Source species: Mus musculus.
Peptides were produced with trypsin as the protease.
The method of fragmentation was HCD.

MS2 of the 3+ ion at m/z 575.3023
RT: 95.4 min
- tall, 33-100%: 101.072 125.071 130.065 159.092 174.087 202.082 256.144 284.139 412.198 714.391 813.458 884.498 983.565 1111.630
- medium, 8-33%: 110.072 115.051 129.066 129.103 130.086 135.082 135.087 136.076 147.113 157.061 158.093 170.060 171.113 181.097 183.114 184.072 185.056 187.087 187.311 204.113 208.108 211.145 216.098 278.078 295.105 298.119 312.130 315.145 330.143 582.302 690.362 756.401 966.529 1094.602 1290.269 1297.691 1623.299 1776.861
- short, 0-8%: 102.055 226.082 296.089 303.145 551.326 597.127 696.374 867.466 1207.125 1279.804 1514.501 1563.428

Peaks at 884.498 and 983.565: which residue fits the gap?
For a gap of 99.067, the match is valine (V), with residue mass 99.068.

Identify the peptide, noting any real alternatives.
NSQPWQVAVYRFTK
Estimated probability: 99%

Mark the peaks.
mz,ion
101.072,Imm-Q
129.103,y1-H2O
130.086,y1-NH3
136.076,Imm-Y
147.113,y1
159.092,Imm-W
174.087,a2
184.072,b2-H2O
185.056,b2-NH3
202.082,b2
312.130,b3-H2O
330.143,b3
412.198,internal QPW
551.326,y4
582.302,internal PWQVA
696.374,y5-H2O
714.391,y5
813.458,y6
867.466,y7-NH3
884.498,y7
966.529,y8-NH3
983.565,y8
1094.602,y9-NH3
1111.630,y9
1297.691,y10

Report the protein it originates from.
Kallikrein 1-related peptidase b5 (Klk1b5, P15945), residues 34 to 47 (other genes whose proteins hold it: 3).

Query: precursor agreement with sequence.
Against the calculated m/z of 575.3020, the error is +0.5 ppm.